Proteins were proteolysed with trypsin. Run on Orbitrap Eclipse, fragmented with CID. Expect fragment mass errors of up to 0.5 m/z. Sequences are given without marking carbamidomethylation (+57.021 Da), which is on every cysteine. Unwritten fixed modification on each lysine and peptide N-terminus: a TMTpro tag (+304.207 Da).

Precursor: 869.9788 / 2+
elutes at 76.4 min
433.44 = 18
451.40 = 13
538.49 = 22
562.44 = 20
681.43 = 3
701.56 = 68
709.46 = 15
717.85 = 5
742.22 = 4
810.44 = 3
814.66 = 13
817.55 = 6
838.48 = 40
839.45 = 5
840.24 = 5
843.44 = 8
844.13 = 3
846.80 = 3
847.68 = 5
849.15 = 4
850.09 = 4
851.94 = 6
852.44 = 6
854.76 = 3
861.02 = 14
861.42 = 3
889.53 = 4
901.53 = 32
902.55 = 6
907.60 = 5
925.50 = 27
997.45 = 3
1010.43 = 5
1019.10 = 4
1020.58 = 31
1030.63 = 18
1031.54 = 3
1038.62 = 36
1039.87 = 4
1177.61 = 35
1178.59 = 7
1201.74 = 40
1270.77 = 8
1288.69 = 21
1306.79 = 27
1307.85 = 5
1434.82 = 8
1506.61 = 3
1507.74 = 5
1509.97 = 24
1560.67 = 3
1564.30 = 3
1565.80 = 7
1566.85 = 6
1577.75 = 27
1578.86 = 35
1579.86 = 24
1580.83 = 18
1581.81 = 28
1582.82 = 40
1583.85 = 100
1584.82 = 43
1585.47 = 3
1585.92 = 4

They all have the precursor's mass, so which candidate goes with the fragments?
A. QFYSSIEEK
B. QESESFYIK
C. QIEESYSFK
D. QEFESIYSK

The peptide is QEFESIYSK (D).

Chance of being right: 99%
Fragment matches:
b1 433.44
y1 451.40
y2 538.49
b2 562.44
a3 681.43
y3 701.56
b3 709.46
a4 810.44
y4 814.66
b4 838.48
b4 isotope 839.45
p-H2O²⁺ 861.02
y5 901.53
y5 isotope 902.55
b5-H2O 907.60
b5 925.50
b6-H2O 1020.58
y6 1030.63
y6 isotope 1031.54
b6 1038.62
y7 1177.61
y7 isotope 1178.59
b7 1201.74
b8-H2O 1270.77
b8 1288.69
y8 1306.79
y8 isotope 1307.85